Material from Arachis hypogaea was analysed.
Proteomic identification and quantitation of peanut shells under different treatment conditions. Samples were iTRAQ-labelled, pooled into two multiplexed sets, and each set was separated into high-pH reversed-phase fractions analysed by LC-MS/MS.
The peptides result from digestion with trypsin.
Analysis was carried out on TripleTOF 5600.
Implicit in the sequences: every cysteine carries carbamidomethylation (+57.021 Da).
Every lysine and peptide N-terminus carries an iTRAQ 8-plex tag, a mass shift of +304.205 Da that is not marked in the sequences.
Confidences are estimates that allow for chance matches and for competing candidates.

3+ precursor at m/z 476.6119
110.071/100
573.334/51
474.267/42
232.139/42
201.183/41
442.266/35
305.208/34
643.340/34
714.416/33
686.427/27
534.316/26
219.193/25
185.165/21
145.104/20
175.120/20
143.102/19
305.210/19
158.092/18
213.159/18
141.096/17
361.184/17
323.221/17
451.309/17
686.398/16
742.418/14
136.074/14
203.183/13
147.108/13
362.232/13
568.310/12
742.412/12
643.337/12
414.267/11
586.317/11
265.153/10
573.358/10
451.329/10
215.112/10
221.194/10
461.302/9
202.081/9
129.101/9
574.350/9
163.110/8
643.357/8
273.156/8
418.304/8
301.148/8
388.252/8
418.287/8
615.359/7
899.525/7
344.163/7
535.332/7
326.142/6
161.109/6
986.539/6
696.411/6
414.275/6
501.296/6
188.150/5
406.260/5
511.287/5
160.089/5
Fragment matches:
175.120	y1 +R
232.139	y2 +G
361.184	y3 +E
474.267	y4 +L
573.334	y5 +V
686.427	y6 +I
899.525	y9 +GGV
442.266	b1 +H
265.153	b2++ +S
586.317	b3 +G
643.340	b4 +G
742.412	b5 +V
158.092	y1-NH3
215.112	y2-NH3
344.163	y3-NH3
511.287	b2-H2O
568.310	b3-H2O
414.275	a1
714.416	prec++
185.165	internal VI-CO
202.081	internal SGG
213.159	internal VI
301.148	internal SGGV
110.071	imm(H)
305.210	tag ion
Leading candidate: HSGGVIVLEGR
Probability: 0.99
Runners-up: none close
Calculated mass: 1426.8199 Da
Mass error: -4.2 ppm
Matched intensity: 54%
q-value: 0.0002
Residues whose order the peaks leave open: none